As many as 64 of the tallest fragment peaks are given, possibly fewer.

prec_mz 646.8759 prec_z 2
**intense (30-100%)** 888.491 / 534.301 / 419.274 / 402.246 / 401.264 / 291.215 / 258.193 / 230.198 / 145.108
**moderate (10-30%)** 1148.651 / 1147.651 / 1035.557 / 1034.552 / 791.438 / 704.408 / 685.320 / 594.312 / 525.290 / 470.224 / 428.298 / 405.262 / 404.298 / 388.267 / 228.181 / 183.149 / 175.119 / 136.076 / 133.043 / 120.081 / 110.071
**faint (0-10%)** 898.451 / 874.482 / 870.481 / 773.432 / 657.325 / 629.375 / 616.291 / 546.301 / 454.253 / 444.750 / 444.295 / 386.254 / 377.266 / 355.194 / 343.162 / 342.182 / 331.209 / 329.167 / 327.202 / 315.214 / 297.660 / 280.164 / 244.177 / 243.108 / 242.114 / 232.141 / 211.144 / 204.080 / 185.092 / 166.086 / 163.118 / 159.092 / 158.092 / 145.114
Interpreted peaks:
- 291.215: y1 +K(+144.10)
- 419.274: y2 +Q
- 534.301: y3 +D
- 704.408: y5 +GL
- 791.438: y6 +S
- 888.491: y7 +P
- 444.750: y7++
- 1035.557: y8 +F
- 258.193: b1 +(+144.10)-L
- 405.262: b2 +F
- 874.482: b7
- 401.264: y2-H2O
- 402.246: y2-NH3
- 629.375: y4-H2O
- 773.432: y6-H2O
- 870.481: y7-H2O
- 230.198: a1
- 377.266: a2
- 185.092: int. PS
- 242.114: int. PSG
- 470.224: int. PSGLD
- 120.081: imm. F
- 145.108: intact tag
Likeliest peptide: (+144.10)-LFPSGLDQK(+144.10), probability 99%
Calculated mass: 1291.7380 Da; Bonds covered: 7 of 8; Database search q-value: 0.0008; Protein match: Calreticulin (Calr, P14211); Taxon: Mus musculus; Neutral mass: 1291.737 Da; Order not shown by the fragments: G5-L6

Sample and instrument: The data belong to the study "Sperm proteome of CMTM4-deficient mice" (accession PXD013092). Sample organism: Mus musculus. Experimental condition: material: sperm; itraq mix: Cmtm4 knockout and wild type. The enzyme used for digestion was trypsin. Instrument = Q Exactive.